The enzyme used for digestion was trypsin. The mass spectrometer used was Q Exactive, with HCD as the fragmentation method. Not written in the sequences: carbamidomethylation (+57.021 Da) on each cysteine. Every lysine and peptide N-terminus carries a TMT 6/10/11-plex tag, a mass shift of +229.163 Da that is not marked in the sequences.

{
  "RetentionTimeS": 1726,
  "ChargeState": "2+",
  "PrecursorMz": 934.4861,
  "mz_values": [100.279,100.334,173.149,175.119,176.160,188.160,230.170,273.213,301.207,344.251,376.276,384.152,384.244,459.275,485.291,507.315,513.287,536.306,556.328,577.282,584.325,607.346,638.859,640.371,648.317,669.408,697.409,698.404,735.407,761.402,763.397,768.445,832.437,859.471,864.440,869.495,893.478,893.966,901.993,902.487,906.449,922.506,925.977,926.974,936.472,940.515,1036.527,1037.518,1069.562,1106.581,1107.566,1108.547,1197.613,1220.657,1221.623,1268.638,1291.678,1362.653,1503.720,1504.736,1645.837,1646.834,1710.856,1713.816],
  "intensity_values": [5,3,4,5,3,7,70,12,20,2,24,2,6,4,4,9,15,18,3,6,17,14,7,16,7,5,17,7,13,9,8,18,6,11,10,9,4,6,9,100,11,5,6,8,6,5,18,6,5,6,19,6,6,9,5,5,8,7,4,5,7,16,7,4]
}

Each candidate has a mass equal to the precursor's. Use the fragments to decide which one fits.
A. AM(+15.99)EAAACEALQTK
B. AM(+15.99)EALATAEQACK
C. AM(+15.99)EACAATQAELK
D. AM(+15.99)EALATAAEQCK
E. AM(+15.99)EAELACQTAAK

Candidate B, AM(+15.99)EALATAEQACK. Tally of matched b and y ions: 6 for A, 14 for B, 6 for C, 12 for D and 6 for E.

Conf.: near certain
Fragment matches: 902.487 is precursor-CH4SO++; 230.170 is tag ion; 376.276 is y1; 301.207 is b1; 1107.566 is y8; 536.306 is y2; 768.445 is b6-CH4SO; 1036.527 is y7; 584.325 is b4-CH4SO; 697.409 is b5-CH4SO; 513.287 is b3-CH4SO; 607.346 is y3; 735.407 is y4; 273.213 is a1; 864.440 is y5; 869.495 is b7-CH4SO; 761.402 is b5; 1220.657 is y9; 1291.678 is y10; 648.317 is b4; 925.977 is precursor-NH3++; 577.282 is b3; 384.244 is b2-CH4SO; 832.437 is b6